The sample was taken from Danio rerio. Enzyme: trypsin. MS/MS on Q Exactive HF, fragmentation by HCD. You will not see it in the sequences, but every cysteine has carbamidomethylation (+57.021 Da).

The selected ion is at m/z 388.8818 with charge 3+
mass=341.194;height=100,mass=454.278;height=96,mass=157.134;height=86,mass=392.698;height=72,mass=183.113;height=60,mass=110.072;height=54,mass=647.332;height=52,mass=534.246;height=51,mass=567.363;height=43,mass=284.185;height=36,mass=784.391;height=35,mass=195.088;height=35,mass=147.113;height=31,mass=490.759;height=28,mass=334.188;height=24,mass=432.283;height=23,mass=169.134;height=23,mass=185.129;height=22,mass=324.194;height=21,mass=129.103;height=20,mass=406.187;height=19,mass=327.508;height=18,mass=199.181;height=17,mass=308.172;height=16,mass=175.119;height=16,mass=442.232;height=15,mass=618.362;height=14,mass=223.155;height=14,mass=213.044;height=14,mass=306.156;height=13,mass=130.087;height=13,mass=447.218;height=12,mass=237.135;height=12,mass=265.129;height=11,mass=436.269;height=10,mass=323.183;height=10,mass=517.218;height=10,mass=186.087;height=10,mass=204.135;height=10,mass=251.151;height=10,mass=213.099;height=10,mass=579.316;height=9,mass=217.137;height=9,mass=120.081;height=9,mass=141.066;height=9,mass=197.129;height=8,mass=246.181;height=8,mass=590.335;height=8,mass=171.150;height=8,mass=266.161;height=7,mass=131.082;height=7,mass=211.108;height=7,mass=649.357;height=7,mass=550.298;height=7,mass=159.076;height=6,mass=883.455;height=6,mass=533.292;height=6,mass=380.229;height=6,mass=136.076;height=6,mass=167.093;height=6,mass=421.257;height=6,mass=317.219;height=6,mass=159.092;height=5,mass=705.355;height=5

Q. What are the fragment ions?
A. 175.12: y1; 406.19: y3; 534.25: y4; 647.33: y5; 784.39: y6; 392.70: y6^2+; 883.46: y7; 442.23: y7^2+; 490.76: y8^2+; 327.51: y8^3+; 185.13: b2; 380.23: b7^2+; 517.22: y4-NH3; 157.13: a2; 334.19: PVH internal; 110.07: imm H

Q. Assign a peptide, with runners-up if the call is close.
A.
  ALPVHIQACR | 99%